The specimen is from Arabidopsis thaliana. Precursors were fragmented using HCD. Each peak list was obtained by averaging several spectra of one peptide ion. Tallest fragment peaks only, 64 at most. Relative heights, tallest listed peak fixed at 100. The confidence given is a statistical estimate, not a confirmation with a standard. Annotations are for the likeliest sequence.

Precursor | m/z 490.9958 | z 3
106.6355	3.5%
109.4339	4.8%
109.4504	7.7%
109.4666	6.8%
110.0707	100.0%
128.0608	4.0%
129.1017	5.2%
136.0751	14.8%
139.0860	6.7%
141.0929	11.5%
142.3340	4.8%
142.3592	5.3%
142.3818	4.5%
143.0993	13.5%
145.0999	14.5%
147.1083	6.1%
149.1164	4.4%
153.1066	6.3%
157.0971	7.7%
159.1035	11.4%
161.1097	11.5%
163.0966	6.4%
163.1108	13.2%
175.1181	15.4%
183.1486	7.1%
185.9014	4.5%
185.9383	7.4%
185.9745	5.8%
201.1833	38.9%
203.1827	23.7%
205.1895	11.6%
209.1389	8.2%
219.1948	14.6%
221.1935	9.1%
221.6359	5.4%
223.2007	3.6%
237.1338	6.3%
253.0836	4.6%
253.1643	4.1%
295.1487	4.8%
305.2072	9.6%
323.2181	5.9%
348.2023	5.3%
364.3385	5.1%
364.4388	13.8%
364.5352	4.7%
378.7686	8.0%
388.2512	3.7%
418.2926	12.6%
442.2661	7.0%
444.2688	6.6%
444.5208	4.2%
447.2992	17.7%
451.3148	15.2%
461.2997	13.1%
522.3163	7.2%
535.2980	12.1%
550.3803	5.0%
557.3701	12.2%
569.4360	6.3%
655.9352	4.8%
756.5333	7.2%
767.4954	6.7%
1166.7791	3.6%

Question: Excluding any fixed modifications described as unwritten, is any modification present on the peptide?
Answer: Yes. Reportable: an iTRAQ 8-plex tag on the N-terminus and an iTRAQ 8-plex tag on K7.

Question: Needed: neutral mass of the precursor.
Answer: Take the m/z, subtract 1.00728, multiply what remains by 3, and you get 1469.966 Da.

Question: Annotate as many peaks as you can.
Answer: 451.3148 -> y1+, 550.3803 -> y2+, 418.2926 -> b1+, 461.2997 -> b5++, 557.3701 -> b2-NH3+, 767.4954 -> b4-NH3+, 348.2023 -> internal PIH, 110.0707 -> imm. H, 305.2072 -> whole tag

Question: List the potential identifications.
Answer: (+304.21)-IRPIHVK(+304.21)
ID confidence: 98%
Competing matches: n/a

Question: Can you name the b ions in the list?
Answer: b1 and b5.

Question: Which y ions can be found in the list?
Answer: y1 and y2.

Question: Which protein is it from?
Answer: Germin-like protein subfamily 3 member 1 (GLP1, P94040), residues 39 to 45.